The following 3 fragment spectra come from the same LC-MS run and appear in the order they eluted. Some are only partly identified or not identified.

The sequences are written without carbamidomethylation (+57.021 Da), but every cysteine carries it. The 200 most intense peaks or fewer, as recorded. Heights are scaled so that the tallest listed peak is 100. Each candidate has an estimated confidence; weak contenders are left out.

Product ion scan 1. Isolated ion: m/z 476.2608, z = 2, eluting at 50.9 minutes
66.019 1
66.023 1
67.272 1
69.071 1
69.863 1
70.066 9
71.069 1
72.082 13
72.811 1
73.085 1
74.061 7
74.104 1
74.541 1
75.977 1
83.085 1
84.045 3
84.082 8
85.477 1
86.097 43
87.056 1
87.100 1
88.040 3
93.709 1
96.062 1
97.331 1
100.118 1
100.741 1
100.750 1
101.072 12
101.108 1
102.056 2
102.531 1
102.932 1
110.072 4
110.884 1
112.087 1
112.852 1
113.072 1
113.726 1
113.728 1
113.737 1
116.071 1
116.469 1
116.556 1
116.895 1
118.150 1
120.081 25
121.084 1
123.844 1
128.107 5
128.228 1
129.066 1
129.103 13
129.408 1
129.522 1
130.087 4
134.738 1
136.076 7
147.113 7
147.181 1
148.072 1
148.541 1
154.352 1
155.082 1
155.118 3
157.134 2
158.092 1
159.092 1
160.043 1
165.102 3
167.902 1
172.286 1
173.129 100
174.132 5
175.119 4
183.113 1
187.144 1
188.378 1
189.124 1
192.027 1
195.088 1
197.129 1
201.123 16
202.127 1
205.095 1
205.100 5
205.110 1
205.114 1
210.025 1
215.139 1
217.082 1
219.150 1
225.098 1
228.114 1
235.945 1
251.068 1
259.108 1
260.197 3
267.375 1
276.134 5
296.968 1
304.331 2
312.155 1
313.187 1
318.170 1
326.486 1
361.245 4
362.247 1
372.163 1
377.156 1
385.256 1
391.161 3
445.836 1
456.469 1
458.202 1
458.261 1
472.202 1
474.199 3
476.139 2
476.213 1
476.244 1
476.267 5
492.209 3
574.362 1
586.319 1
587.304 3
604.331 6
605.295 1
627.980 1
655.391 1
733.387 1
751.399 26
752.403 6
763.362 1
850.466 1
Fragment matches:
mz,ion
147.113,y1 +K
260.197,y2 +L
361.245,y3 +T
604.331,y5 +QD
751.399,y6 +F
850.466,y7 +V
201.123,b2 +TV
129.103,y1-H2O
130.087,y1-NH3
458.261,y4-H2O
586.319,y5-H2O
587.304,y5-NH3
733.387,y6-H2O
183.113,b2-H2O
74.061,a1
173.129,a2
187.144,internal TL-CO
197.129,internal TL-H2O
215.139,internal TL
217.082,internal DT
276.134,internal FQ
391.161,internal FQD
492.209,internal FQDT
72.082,imm(V)
84.045,imm(Q-NH3)
84.082,imm(K-NH3)
86.097,imm(L/I)
88.040,imm(D)
101.072,imm(Q)
101.108,imm(K)
120.081,imm(F)
73.085,imm(V) isotope
87.100,imm(L/I) isotope
121.084,imm(F) isotope
174.132,a2 isotope
202.127,b2 isotope
362.247,y3 isotope
752.403,y6 isotope
Top candidate: TVFQDTLK
Match probability: 85%
Chemical formula: C43H70N10O14 | Calculated mass: 950.5073 Da | Precursor error: -0.3 ppm | Order not shown by the fragments: Q4-D5

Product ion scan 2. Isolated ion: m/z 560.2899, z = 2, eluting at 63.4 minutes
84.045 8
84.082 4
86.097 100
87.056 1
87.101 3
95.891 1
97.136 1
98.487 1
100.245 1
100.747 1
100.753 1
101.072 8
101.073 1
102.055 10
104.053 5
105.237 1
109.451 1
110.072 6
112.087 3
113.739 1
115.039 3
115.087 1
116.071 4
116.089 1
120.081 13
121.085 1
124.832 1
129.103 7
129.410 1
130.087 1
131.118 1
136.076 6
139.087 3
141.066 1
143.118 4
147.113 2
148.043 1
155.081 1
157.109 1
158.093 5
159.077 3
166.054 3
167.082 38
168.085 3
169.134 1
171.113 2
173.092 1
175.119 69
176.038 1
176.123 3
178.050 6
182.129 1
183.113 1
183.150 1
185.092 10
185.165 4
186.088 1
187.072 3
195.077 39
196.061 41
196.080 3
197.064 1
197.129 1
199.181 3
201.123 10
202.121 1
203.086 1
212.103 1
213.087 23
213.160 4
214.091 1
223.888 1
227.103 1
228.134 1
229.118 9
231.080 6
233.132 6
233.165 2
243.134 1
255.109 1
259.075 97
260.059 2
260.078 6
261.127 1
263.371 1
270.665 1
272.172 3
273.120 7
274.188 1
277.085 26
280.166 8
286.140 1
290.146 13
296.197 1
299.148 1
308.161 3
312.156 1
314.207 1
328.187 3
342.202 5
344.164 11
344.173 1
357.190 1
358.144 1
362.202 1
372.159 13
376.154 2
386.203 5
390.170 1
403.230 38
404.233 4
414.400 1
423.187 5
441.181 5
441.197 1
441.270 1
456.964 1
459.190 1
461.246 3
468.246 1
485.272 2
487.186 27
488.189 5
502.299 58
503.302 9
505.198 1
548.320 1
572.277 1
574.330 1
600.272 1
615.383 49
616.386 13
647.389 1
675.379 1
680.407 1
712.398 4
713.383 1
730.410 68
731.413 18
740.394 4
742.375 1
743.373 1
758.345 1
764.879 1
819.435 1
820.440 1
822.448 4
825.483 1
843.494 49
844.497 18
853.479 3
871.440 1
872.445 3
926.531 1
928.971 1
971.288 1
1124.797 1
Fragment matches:
mz,ion
175.119,y1 +R
274.188,y2 +V
502.299,y4 +EV
615.383,y5 +L
730.410,y6 +D
843.494,y7 +I
277.085,b2 +M[+15.9949]E
390.170,b3 +I
505.198,b4 +D
157.109,y1-H2O
158.093,y1-NH3
485.272,y4-NH3
712.398,y6-H2O
713.383,y6-NH3
825.483,y7-H2O
213.087,b2-CH4SO
259.075,b2-H2O
372.159,b3-H2O
441.197,b4-CH4SO
487.186,b4-H2O
600.272,b5-H2O
201.123,internal ID-CO
229.118,internal ID
243.134,internal EI
328.187,internal EVV
342.202,internal IDL
441.270,internal LEVV
84.045,imm(E-H2O)
86.097,imm(L/I)
102.055,imm(E)
104.053,imm(M)
112.087,imm(R-NH3)
87.101,imm(L/I) isotope
176.123,y1 isotope
214.091,b2-CH4SO isotope
260.078,b2-H2O isotope
488.189,b4-H2O isotope
503.302,y4 isotope
616.386,y5 isotope
731.413,y6 isotope
844.497,y7 isotope
Top candidate: M[+15.9949]EIDLEVVR
Match probability: 70%

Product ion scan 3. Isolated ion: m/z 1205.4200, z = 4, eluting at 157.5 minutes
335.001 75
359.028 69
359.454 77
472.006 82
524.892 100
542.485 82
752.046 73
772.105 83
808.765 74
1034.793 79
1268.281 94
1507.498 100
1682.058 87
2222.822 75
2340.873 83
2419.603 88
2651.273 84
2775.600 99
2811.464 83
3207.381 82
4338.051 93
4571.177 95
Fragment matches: none made
Top candidate: no reliable match

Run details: Proteins were digested with trypsin. Instrument: Q Exactive.